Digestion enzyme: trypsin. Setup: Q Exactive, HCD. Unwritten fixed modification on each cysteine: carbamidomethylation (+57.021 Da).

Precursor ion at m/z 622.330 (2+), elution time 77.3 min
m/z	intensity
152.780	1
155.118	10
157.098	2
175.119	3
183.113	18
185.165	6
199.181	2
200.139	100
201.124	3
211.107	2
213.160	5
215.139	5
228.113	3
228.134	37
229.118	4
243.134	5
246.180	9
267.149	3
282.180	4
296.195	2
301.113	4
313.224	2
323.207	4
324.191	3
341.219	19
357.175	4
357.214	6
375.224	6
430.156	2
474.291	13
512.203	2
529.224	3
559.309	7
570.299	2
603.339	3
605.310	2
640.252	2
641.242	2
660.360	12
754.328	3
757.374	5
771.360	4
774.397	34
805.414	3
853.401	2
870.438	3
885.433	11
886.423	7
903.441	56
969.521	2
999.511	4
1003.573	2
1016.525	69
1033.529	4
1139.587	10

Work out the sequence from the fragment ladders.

Since the precursor at m/z 622.330 has charge 2+, its neutral mass is 1242.645 Da.

From the C-terminus, the y series, with water plus one proton (19.018) as its origin:
y2 246.180: +227.162 = perhaps K + V (order unknown)
y3 375.224: +129.044 = E
y4 474.291: +99.067 = V
y5 603.339: +129.048 = E
y6 660.360: +57.021 = G
y7 774.397: +114.037 = N
y8 903.441: +129.044 = E
y9 1016.525: +113.084 = L/I
From: last y ion; to: whole peptide (MH+); difference: 227.13 = perhaps A + R, or L/I + N, or Q + V (order unknown)

The b ladder begins at 1.007 (a proton) and is read from the N-terminus:
b2 228.134: +227.127 = perhaps A + R, or L/I + N, or Q + V (order unknown)
b3 341.219: +113.085 = L/I

Result: {227.127}LENGEVE{227.162}, incomplete where a mass is shown. L stands for leucine or isoleucine, which have the same mass.

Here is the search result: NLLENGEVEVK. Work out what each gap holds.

227.127: NL, 227.127 by calculation
227.162: VK, 227.163 by calculation
Whole peptide: calculated 1242.646 Da, measured 1242.645.

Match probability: 99%
Assignments: 200.14 (a2+), 1016.53 (y9+), 903.44 (y8+), 228.13 (b2+), 774.40 (y7+), 341.22 (b3+), 474.29 (y4+), 660.36 (y6+), 885.43 (y8-H2O+), 246.18 (y2+), 886.42 (y8-NH3+), 357.21 (y3-H2O+), 375.22 (y3+), 215.14 (int. LE-CO), 243.13 (int. LE), 757.37 (y7-NH3+), 323.21 (b3-H2O+), 357.18 (int. LEN), 999.51 (y9-NH3+), 301.11 (int. ENG), 229.12 (int. EV), 603.34 (y5+), 324.19 (b3-NH3+), 201.12 (int. EV-CO), 430.16 (int. ENGE), 313.22 (a3+), 211.11 (b2-NH3+)